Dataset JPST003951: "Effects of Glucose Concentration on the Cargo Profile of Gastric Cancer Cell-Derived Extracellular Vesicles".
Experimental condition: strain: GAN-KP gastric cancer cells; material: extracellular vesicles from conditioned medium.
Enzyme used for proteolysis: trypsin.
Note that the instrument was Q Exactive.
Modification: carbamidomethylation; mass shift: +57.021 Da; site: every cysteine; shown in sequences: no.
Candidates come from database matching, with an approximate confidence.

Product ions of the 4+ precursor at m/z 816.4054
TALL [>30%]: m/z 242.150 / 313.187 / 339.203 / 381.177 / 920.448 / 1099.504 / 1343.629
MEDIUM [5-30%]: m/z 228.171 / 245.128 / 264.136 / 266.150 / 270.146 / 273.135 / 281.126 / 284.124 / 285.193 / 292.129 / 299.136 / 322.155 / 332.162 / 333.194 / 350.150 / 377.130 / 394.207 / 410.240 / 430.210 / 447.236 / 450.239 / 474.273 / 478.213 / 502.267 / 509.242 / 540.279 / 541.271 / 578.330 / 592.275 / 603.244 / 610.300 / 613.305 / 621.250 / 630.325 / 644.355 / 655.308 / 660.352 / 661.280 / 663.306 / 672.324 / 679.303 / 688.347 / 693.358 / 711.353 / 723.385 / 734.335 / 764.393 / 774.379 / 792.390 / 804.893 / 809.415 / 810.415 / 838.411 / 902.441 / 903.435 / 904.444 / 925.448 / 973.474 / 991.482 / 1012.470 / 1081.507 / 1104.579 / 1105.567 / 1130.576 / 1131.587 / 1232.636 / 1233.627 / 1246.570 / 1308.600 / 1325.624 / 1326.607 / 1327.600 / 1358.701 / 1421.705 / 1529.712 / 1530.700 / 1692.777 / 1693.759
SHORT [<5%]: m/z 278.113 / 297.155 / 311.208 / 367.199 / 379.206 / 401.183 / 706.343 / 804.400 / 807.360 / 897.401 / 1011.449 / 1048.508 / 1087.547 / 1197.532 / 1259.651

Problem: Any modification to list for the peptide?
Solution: Nope.

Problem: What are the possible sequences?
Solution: AIGAPPADPNSLQPLQYWPFSSSDLYNWK
Probability correct: 0.99

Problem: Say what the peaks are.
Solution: 242.150 (b3) | 245.128 (internal PF) | 264.136 (internal QY-28) | 266.150 (internal APP) | 278.113 (internal YN) | 281.126 (internal PNS-18) | 284.124 (internal PAD) | 285.193 (a4) | 292.129 (internal QY) | 299.136 (internal PNS) | 313.187 (b4) | 322.155 (internal YW-28) | 332.162 (internal PFS) | 333.194 (y2) | 339.203 (internal LQP) | 350.150 (internal YW) | 377.130 (internal SSSD) | 381.177 (internal PPAD) | 410.240 (b5) | 430.210 (y3-17) | 447.236 (y3) | 478.213 (internal QYW) | 502.267 (internal PLQY) | 540.279 (internal PNSLQ) | 578.330 (b7) | 592.275 (internal PPADPN) | 610.300 (y4) | 621.250 (internal PFSSSD) | 663.306 (y11-18^2) | 672.324 (y11^2) | 688.347 (internal PLQYW) | 693.358 (b8) | 723.385 (y5) | 838.411 (y6) | 904.444 (b10) | 925.448 (y7) | 973.474 (b11-18) | 991.482 (b11) | 1012.470 (y8) | 1081.507 (y9-18) | 1087.547 (b12-17) | 1099.504 (y9) | 1104.579 (b12) | 1232.636 (b13) | 1246.570 (y10) | 1325.624 (y11-18) | 1326.607 (y11-17) | 1327.600 (y11-17 iso1) | 1343.629 (y11) | 1529.712 (y12) | 1692.777 (y13)

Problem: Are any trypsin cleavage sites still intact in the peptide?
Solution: Missed sites: 0.

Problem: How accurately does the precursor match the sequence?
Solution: Theoretical m/z = 816.4016, thus error = +4.7 ppm.

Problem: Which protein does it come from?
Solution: LOC72520 protein (LOC72520, Q811J2), residues 259 to 287.

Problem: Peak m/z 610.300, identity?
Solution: The ion observed at m/z 610.300 is y4. It represents the last 4 residues (YNWK), charge 1+.